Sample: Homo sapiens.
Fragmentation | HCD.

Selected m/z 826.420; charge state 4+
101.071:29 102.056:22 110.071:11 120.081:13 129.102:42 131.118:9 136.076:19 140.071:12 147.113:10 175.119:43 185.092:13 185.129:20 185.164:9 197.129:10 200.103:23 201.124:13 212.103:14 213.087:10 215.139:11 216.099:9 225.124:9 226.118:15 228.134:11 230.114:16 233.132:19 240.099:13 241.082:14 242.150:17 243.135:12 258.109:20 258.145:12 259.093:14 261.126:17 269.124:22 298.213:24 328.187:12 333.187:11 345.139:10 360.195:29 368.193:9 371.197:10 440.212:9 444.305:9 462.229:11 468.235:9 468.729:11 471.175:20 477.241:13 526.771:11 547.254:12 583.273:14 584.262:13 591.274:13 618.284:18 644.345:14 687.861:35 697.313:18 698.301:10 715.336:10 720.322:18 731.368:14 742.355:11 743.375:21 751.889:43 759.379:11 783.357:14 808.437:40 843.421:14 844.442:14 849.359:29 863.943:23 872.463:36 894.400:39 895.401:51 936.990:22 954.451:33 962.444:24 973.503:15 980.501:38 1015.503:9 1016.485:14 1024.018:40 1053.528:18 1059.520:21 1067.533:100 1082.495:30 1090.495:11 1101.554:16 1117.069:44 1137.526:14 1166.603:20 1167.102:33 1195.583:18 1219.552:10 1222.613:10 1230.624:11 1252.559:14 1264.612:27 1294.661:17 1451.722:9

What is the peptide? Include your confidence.
QTEELNKQVVSSSEQLQSC(+57.02)QAEIIELRR - very strong, 99%

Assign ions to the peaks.
101.071	a1
102.056	Imm-E
175.119	y1
200.103	QA internal
212.103	b2-H2O
213.087	b2-NH3
215.139	EL-CO internal
216.099	QS internal
225.124	EL-H2O internal
228.134	LN internal
230.114	b2
240.099	EQ-H2O internal
241.082	EE-H2O internal
242.150	QL internal
243.135	EL internal
258.109	EQ internal
259.093	EE internal
345.139	SEQ internal
444.305	y3
471.175	b4-NH3
477.241	b8-H2O^2+
526.771	b9-H2O^2+
583.273	b5-H2O
584.262	b5-NH3
644.345	y10^2+
687.861	y11^2+
697.313	b6-H2O
698.301	b6-NH3
743.375	y12-NH3^2+
751.889	y12^2+
808.437	y13^2+
843.421	b7
863.943	y14-NH3^2+
872.463	y14^2+
936.990	y15^2+
954.451	b8-NH3
980.501	y16^2+
1015.503	y17-NH3^2+
1024.018	y17^2+
1053.528	b9-NH3
1067.533	y18^2+
1101.554	precursor^3+
1117.069	y19^2+
1166.603	y20^2+
1167.102	y20^2+ iso1
1230.624	y21^2+

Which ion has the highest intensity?
The peak at m/z 1067.533 is the ion y18^2+, which here means the last 18 residues (SSSEQLQSCQAEIIELRR), charge 2+.